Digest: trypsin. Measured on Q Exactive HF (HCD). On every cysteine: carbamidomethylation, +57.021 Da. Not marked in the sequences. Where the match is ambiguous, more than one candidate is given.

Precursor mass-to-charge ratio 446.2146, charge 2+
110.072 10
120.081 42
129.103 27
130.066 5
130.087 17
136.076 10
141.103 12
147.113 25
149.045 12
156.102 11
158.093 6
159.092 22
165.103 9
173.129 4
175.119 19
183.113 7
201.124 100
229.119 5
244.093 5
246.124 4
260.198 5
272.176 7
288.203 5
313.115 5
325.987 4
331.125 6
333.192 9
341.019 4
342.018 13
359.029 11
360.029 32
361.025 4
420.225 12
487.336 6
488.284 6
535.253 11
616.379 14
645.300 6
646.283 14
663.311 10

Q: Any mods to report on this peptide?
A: No, none to report.

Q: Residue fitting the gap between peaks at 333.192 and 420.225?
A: A difference of 87.033 is observed; it matches serine (S), residue mass 87.032.

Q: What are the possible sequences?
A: DIQDSWK (confident, 99%)

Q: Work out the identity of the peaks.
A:
a2 201.124
y1-18 129.103
y1 147.113
immonium W 159.092
y1-17 130.087
y5-17 646.283
y3 420.225
y4 535.253
y5 663.311
y2 333.192
int QDS 331.125
y5-18 645.300
int QDS-18 313.115
int QD 244.093
b2 229.119

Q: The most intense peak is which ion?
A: Identity of m/z 201.124: a2 - the first 2 residues (DI), charge 1+, minus CO.

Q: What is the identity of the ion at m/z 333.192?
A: For m/z 333.192, the assignment is y2: the last 2 residues (WK), charge 1+.